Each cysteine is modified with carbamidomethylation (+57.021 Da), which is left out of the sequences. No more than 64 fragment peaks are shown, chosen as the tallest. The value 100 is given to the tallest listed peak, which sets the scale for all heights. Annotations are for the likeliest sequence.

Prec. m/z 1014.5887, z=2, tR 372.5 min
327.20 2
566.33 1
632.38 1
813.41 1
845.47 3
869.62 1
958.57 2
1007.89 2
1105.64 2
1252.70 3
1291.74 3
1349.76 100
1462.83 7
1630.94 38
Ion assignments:
ion	m/z
b3	327.20
b6	566.33
y6	632.38
y9	845.47
y10	958.57
y11	1105.64
y12	1252.70
y13	1349.76
y14	1462.83
y16	1630.94
Likeliest peptide: LVNAPAIPFFLAAAGIVTSR (confidence 90%)
Modifications: none
Elemental formula: C96H154N24O24
Theoretical neutral mass: 2027.1568 Da
Bonds covered: 9 of 19
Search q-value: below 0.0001
Protein: CDP-alcohol phosphatidyltransferase superfamily protein (BN1205_072950, B9QAV9)
Position in protein: 325-344
Protein's organism: Toxoplasma gondii
Measured neutral mass: 2027.163 Da
Order taken from the database: L1-N3, P5-A6, G15-R20

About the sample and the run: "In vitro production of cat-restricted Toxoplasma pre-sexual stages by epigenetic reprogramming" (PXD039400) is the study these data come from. The study's record names Homo sapiens and Toxoplasma gondii RH. Recorded for this sample: strain: RH AP2XII-1 mAID / AP2XI-2 mAID; material: infected human foreskin fibroblast cells; genotype: AP2XII-1 and AP2XI-2 conditional double knockdown (auxin-inducible degron); treatment: indole-3-acetic acid (AP2 depletion); time: 48 h; medium: DMEM with 10% fetal bovine serum. Protease used: trypsin. Tandem mass spectra were obtained on Q Exactive HF.